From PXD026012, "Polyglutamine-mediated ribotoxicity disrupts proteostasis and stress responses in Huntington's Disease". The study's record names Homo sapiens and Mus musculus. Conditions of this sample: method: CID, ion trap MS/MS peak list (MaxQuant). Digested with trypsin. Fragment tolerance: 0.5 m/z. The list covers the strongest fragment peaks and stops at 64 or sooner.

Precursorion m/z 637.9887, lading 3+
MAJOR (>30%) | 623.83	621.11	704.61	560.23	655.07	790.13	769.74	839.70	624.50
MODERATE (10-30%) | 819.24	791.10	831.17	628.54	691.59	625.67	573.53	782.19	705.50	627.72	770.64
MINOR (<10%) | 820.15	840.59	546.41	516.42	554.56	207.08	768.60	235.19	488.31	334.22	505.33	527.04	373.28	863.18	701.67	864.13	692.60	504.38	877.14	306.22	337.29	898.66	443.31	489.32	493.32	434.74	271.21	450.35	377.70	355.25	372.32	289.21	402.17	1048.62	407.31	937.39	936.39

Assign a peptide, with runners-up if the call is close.
SFVK[+43.0058]VYNYNHLMPTR 90%

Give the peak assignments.
373.28,y3
504.38,y4
516.42,y8 2+
573.53,y9 2+
655.07,y10 2+
704.61,y11 2+
790.13,y12 2+
527.04,y12 3+
839.70,y13 2+
560.23,y13 3+
235.19,b2
334.22,b3
505.33,b4
819.24,b13 2+
546.41,b13 3+
488.31,b4-NH3
207.08,a2
306.22,a3
489.32,b4-NH3 isotope

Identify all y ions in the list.
y3, y4, y8, y9, y10, y11, y12 and y13.

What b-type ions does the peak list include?
b2, b3, b4 and b13.

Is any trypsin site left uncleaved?
Missed cleavages: none.

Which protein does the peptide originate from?
Large ribosomal subunit protein eL27 (RPL27, P61353, Homo sapiens), residues 70 to 84.